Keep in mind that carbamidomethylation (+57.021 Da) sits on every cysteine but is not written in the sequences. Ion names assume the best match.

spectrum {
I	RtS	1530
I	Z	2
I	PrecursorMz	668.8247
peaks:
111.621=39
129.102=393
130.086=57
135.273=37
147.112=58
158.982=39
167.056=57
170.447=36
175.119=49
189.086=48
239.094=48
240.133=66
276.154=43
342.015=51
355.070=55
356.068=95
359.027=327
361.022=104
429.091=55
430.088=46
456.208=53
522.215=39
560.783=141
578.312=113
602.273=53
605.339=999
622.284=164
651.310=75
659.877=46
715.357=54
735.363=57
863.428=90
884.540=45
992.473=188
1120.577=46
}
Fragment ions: y1-H2O = 129.102 | y1-NH3 = 130.086 | y1 = 147.112 | a2 = 189.086 | y2 = 276.154 | b4-H2O = 456.208 | y9 2+ = 560.783 | b5 = 602.273 | y5 = 622.284 | b6 = 715.357 | y6 = 735.363 | y7 = 863.428 | y8 = 992.473 | y9 = 1120.577
Candidates:
1. SEKEQISQMEK | 0.99
PTMs: none
Formula: C54H93N15O22S
Calculated monoisotopic mass: 1335.6340 Da
Share of listed intensity explained: 37%
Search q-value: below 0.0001
Neutral mass: 1335.635 Da
Residues the ladder does not order: S1-E2, S7-M9

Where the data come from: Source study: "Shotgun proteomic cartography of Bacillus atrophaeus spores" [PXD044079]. Material from Bacillus atrophaeus ATCC 9372 was analysed. The sample: strain: ATCC 9372; material: spores; extract: SDS-PAGE single band, trypsin digest. The enzyme used for digestion was trypsin. Analysis was carried out on Q Exactive HF.